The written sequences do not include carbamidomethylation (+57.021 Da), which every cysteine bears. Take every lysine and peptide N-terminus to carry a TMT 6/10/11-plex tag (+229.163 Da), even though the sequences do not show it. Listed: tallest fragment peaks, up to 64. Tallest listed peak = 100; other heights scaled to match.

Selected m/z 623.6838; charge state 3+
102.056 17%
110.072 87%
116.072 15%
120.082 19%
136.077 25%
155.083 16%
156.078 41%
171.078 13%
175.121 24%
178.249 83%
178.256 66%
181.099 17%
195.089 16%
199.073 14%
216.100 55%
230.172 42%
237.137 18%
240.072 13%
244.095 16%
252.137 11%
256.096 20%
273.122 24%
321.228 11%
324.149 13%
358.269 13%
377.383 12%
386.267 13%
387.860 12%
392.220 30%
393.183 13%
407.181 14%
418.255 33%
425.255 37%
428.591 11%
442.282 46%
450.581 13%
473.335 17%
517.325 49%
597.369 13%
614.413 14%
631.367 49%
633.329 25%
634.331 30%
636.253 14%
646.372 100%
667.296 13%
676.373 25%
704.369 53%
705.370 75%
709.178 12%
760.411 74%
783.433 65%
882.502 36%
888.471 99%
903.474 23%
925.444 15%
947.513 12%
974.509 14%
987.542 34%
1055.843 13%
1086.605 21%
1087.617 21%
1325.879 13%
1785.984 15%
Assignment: TSVNEQVVHGFPGLR
Confidence in the match: 99%
Modifications: only the fixed ones; Chemical formula: C80[13C]4H134N23[15N]O24; Precursor mass error: +10.1 ppm; Explained intensity: 54%; Cleavages seen: 10 of 14; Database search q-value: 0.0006; Protein: Methionine aminopeptidase (map, B8G1Y8); Organism: Desulfitobacterium hafniense; Observed mass: 1868.030 Da; Order not shown by the fragments: T1-S2, G10-F11, P12-L14
Ion assignments:
- immonium E, 102.056
- immonium H, 110.072
- immonium F, 120.082
- internal-PG, 155.083
- y(1), 175.121
- internal-HG, 195.089
- internal-NE-CO, 216.100
- intact tag, 230.172
- internal-VH, 237.137
- internal-NE, 244.095
- y(7)++, 392.220
- b(2), 418.255
- y(4)-NH3, 425.255
- y(4), 442.282
- b(3), 517.325
- b(4), 631.367
- y(6), 646.372
- b(5), 760.411
- y(7), 783.433
- y(8), 882.502
- b(6), 888.471
- b(7), 987.542
- b(8), 1086.605
- b(8) isotope, 1087.617

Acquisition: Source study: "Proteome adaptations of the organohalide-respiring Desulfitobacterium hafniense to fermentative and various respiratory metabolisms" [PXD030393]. This one is from Desulfitobacterium hafniense DCB-2. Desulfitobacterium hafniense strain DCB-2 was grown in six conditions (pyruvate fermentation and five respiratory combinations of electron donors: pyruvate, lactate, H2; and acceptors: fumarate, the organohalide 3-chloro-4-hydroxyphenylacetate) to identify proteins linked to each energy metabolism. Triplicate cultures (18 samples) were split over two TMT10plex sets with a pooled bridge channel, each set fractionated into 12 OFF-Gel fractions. The sample: strain: DCB-2; material: cells; extract: OFF-Gel peptide fraction; fraction: 10. Cleaved with trypsin. Fragmentation was carried out by HCD, with Orbitrap Fusion Lumos as the instrument.